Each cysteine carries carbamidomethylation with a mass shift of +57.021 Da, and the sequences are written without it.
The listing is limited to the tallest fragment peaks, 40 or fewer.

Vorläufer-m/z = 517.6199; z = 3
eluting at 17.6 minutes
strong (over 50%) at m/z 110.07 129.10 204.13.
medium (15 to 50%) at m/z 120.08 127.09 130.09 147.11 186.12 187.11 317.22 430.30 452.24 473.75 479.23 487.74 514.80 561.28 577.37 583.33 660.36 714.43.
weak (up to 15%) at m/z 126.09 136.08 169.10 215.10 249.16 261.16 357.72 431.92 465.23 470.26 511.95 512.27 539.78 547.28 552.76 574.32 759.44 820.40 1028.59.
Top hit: VDK(carb)HSNLHFIIGK
Probability: 90%
Not ruled out: none in contention
Mods: carbamylation on K3; Molecular formula: C70H111N21O19; Theoretical neutral mass: 1549.8365 Da; Bond coverage: 9 of 12; Protein match: Large ribosomal subunit protein uL1 (rplA, P48950); Position in protein: 165-177; Protein's organism: Streptomyces coelicolor; Order taken from the database: V1-D2, S5-L7
Ions assigned:
ion	m/z
imm. H	110.07
imm. F	120.08
y1-H2O	129.10
y1-NH3	130.09
y1	147.11
y2-H2O	186.12
a2	187.11
y2	204.13
b2	215.10
internal FI	261.16
y3	317.22
y6²⁺	357.72
y4	430.30
b8-NH3²⁺	479.23
b8²⁺	487.74
parent-NH3³⁺	511.95
y9²⁺	514.80
b9-NH3²⁺	552.76
b9²⁺	561.28
y10-H2O²⁺	574.32
y5	577.37
y10²⁺	583.33
y11-NH3²⁺	660.36
y6	714.43
b7-NH3	820.40
y9	1028.59

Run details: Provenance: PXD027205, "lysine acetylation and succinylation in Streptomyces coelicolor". Derived from Streptomyces coelicolor. Recorded for this sample: strain: M145; material: mycelium cells; medium: TSB with 50 mM glucose; time: log phase, 2 days. The proteins were cleaved with trypsin. MS instrument: Q Exactive HF-X | fragmentation: HCD.